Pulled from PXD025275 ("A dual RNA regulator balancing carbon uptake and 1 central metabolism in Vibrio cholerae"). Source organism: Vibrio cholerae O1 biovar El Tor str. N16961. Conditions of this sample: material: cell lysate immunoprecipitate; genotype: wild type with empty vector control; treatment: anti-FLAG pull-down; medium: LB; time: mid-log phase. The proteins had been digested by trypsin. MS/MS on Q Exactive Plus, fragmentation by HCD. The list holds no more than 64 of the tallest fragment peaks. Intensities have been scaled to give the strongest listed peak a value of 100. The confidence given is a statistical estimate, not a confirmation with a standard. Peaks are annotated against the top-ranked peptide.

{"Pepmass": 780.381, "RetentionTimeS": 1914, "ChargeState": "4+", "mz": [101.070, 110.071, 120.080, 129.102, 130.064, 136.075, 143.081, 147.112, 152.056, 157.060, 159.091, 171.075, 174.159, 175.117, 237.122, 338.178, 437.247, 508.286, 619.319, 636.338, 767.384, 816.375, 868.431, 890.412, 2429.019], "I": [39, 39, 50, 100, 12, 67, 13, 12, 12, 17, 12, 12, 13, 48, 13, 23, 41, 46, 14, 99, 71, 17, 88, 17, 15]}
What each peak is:
175.117	y1 +R
338.178	y2 +Y
437.247	y3 +V
508.286	y4 +A
636.338	y5 +Q
767.384	y6 +M
868.431	y7 +T
816.375	b14^2+
619.319	y5-NH3
101.070	Q immonium
120.080	F immonium
136.075	Y immonium
Candidates, best first: {"LKNDVDNKNQNYQGFIGSSQTMQAVYR": 0.85}
PTMs: none; Elemental formula: C133H208N40O45S; Protein: Regulatory protein LuxO (luxO, Q9KT84); Taxon: Vibrio cholerae; Residues whose order the peaks leave open: L1-G14, F15-Q20